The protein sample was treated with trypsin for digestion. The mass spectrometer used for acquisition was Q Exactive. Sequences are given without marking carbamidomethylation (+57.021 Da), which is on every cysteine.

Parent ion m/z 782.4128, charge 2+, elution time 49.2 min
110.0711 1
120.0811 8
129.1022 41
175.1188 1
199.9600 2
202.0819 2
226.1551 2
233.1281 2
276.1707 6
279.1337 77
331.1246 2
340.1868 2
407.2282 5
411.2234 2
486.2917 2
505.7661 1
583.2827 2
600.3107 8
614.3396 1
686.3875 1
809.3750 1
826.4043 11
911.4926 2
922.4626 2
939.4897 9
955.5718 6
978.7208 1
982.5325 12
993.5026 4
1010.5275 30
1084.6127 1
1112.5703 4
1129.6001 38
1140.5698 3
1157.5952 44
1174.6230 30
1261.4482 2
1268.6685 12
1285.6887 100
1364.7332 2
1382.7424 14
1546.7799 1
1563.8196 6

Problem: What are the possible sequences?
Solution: NSELRPELAFKPY
Certainty: 99%

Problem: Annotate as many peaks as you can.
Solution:
120.0811 Imm-F
202.0819 b2
226.1551 internal-KP
276.1707 internal-FK
279.1337 y2
331.1246 b3
340.1868 internal-PEL
407.2282 y3
411.2234 internal-PELA
505.7661 b9^2+
583.2827 b5-NH3
600.3107 b5
686.3875 internal-PELAFK
809.3750 b7-NH3
826.4043 b7
911.4926 a8
922.4626 b8-NH3
939.4897 b8
982.5325 a9
993.5026 b9-NH3
1010.5275 b9
1129.6001 a10
1140.5698 b10-NH3
1157.5952 b10
1268.6685 b11-NH3
1285.6887 b11
1364.7332 b12-H2O
1382.7424 b12
1563.8196 precursor

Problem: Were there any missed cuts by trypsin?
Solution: There are none.

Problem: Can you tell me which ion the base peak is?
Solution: m/z 1285.6887 = b11; the first 11 residues (NSELRPELAFK), charge 1+.

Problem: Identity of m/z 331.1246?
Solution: m/z 331.1246 is assigned as b3, that is, the first 3 residues (NSE), charge 1+.